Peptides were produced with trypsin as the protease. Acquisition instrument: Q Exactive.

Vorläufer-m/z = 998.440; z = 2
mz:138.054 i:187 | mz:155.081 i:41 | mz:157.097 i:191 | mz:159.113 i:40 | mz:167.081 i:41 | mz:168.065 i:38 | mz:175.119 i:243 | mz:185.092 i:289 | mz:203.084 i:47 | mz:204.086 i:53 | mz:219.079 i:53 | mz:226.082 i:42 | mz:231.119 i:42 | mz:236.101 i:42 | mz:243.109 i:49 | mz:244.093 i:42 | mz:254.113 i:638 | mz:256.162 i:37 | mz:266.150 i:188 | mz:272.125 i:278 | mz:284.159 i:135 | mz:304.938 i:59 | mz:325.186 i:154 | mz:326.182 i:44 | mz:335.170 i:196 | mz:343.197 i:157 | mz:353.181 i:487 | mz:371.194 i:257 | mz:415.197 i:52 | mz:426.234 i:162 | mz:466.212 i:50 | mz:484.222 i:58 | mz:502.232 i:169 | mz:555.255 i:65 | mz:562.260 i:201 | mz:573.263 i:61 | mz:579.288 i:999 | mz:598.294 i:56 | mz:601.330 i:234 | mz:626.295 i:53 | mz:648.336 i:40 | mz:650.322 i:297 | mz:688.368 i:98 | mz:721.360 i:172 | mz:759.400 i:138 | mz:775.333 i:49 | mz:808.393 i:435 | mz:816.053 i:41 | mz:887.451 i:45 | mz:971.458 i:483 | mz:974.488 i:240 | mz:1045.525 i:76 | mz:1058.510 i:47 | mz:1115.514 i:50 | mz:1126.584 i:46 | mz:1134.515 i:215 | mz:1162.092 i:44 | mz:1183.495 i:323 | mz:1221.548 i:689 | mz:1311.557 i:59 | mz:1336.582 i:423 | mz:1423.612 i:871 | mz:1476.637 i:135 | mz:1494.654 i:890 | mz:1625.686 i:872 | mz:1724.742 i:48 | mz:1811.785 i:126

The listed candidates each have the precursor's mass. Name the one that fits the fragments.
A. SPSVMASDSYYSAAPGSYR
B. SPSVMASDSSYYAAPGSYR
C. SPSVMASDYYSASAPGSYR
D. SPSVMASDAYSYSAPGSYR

A, namely SPSVMASDSYYSAAPGSYR. Tally of matched b and y ions: 20 for A, 18 for B, 18 for C and 16 for D.

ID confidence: secure
Marked peaks:
155.081: int PG
157.097: a2
167.081: b2-18
175.119: y1
185.092: b2
203.084: int MA
254.113: b3-18
266.150: int PSV-18
272.125: b3
284.159: int PSV
343.197: a4
353.181: b4-18
371.194: b4
415.197: int PSVM
484.222: b5-18
502.232: b5
555.255: b6-18
562.260: y5-17
573.263: b6
579.288: y5
650.322: y6
721.360: y7
775.333: b8
808.393: y8
971.458: y9
1134.515: y10
1221.548: y11
1336.582: y12
1423.612: y13
1476.637: y14-18
1494.654: y14
1625.686: y15
1724.742: y16
1811.785: y17